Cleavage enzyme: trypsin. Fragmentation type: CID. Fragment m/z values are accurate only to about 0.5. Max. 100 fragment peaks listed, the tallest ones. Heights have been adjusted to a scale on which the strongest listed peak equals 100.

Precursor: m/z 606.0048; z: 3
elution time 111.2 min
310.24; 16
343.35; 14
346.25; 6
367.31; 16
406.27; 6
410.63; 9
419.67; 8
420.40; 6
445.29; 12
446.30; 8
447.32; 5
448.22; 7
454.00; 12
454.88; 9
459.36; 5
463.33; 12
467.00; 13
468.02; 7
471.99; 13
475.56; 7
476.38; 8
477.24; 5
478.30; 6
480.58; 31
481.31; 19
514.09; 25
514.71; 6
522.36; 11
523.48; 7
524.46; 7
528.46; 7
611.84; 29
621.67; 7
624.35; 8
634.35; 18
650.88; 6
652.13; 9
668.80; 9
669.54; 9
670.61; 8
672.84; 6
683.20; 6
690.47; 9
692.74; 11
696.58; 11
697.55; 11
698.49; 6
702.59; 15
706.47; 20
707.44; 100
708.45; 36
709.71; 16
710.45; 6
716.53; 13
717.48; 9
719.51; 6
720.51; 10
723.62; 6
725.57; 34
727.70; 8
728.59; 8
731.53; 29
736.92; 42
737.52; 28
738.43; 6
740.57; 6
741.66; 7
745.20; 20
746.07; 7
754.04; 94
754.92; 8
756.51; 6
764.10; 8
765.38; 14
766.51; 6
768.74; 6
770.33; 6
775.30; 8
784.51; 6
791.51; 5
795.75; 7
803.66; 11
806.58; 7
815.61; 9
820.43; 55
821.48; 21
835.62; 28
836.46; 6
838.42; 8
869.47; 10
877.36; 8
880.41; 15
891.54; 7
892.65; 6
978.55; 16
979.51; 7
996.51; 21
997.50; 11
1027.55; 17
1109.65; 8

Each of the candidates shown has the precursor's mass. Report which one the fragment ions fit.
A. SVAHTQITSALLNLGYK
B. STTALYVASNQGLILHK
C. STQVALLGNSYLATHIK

Option: A; peptide: SVAHTQITSALLNLGYK.

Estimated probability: 0.99
Fragment ions: 310.24 y2; 367.31 y3; 419.67 b8^2; 463.33 b9^2 or y4-17; 478.30 b5-18; 480.58 y4; 611.84 b12^2; 624.35 b6; 668.80 b13^2; 707.44 y6; 708.45 y6 isotope; 716.53 b14-18^2; 719.51 b7-18; 725.57 b14^2; 737.52 b7; 738.43 b7 isotope; 754.04 b15^2; 815.61 y15^2; 820.43 y7; 821.48 y7 isotope; 835.62 b16^2; 838.42 b8; 891.54 y8; 978.55 y9; 996.51 b10; 997.50 b10 isotope; 1109.65 b11